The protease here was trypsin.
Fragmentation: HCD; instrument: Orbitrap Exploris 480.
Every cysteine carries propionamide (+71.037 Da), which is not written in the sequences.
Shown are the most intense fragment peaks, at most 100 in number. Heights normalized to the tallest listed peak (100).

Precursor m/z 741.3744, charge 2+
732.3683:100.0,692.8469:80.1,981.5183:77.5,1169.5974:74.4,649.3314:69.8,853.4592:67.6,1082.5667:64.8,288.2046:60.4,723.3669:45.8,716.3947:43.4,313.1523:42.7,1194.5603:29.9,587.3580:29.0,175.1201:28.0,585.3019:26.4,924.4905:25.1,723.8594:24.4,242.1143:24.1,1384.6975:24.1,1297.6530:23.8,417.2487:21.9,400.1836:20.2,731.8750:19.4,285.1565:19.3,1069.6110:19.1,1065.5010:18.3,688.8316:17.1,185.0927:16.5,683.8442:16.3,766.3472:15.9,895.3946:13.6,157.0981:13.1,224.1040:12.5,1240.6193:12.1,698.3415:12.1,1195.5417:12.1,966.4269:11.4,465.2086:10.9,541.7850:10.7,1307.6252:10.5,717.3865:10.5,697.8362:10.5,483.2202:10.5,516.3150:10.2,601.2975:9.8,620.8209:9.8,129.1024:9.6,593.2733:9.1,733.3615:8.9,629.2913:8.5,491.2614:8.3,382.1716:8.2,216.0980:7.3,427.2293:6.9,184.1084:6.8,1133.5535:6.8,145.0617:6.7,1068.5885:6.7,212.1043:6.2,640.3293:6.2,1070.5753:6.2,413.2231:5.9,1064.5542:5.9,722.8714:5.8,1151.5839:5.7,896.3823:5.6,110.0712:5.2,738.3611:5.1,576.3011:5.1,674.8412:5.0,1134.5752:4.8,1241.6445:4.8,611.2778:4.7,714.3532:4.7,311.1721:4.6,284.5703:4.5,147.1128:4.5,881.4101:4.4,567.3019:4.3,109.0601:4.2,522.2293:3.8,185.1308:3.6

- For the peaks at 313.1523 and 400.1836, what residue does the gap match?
  The peaks are 87.0313 apart, matching serine (S) with residue mass 87.0320.

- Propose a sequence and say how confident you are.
  PSGASTGAHEAVELR 0.99

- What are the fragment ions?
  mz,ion
110.0712,imm(H)
145.0617,int SG
157.0981,a2
175.1201,y1
185.0927,b2
216.0980,int SGA
224.1040,b3-H2O
242.1143,b3
285.1565,a4
288.2046,y2
313.1523,b4
382.1716,b5-H2O
400.1836,b5
417.2487,y3
427.2293,y7++
483.2202,b6-H2O
491.2614,y9++
516.3150,y4
541.7850,y10++
576.3011,y11-H2O++
585.3019,y11++
587.3580,y5
601.2975,a8
611.2778,b8-H2O
620.8209,y12++
629.2913,b8
640.3293,y13-H2O++
649.3314,y13++
683.8442,y14-H2O++
692.8469,y14++
716.3947,y6
732.3683,precursor-H2O++
738.3611,a9
766.3472,b9
853.4592,y7
895.3946,b10
924.4905,y8
966.4269,b11
981.5183,y9
1064.5542,y10-H2O
1065.5010,b12
1082.5667,y10
1151.5839,y11-H2O
1169.5974,y11
1194.5603,b13
1240.6193,y12
1297.6530,y13
1307.6252,b14
1384.6975,y14

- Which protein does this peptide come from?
  Enolase (eno, A0A6N7IQC0, Desulfofundulus thermobenzoicus), residues 39 to 53; it is shared, with other genes numbering 1.

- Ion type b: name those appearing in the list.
  b2, b3, b4, b5, b8, b9, b10, b11, b12, b13 and b14.

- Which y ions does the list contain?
  y1, y2, y3, y4, y5, y6, y7, y8, y9, y10, y11, y12, y13 and y14.